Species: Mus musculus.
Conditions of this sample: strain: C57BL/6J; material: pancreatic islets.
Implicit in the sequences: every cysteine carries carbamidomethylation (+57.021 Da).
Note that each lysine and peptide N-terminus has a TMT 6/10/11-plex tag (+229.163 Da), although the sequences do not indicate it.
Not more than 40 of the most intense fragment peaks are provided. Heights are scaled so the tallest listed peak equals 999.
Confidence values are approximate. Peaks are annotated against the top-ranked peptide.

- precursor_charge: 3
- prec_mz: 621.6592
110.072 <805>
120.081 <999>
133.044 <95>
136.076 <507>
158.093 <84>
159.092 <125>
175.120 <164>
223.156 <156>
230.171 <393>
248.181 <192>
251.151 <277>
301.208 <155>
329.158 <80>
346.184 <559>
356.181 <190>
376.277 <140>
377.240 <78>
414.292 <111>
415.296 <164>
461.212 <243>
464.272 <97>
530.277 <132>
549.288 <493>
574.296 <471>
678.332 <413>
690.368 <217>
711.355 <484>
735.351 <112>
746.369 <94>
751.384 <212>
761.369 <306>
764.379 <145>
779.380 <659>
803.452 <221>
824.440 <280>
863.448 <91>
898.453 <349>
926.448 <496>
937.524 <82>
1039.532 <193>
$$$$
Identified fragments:
y(1) +R 175.120
y(3) +NG 346.184
y(4) +D 461.212
y(5) +L 574.296
y(6) +H 711.355
y(6) 2+ 356.181
y(7) +I 824.440
y(8) +I 937.524
b(1) +F 377.240
b(3) +GN(deam) 549.288
b(4) +E 678.332
b(5) +T 779.380
b(6) +F 926.448
b(7) +I 1039.532
y(1)-NH3 158.093
y(3)-NH3 329.158
y(13)-NH3 2+ 735.351
b(5)-H2O 761.369
a(5) 751.384
a(6) 898.453
internal-IH-CO 223.156
internal-IH 251.151
imm. H 110.072
imm. F 120.081
whole tag 230.171
Candidates: {"FGN(deam)ETFIIHLDNGR": "99%"}
PTMs: deamidation on N3
Molecular formula: C81[13C]4H128N21[15N]O25
Calculated mass: 1861.9526 Da
Mass error: +1.7 ppm
Intensity explained: 78%
Bonds covered: 11 of 13
Source protein: Extracellular serine/threonine protein kinase FAM20C (Fam20c, Q5MJS3)
Taxon: Mus musculus
Order taken from the database: G2-N3, N12-G13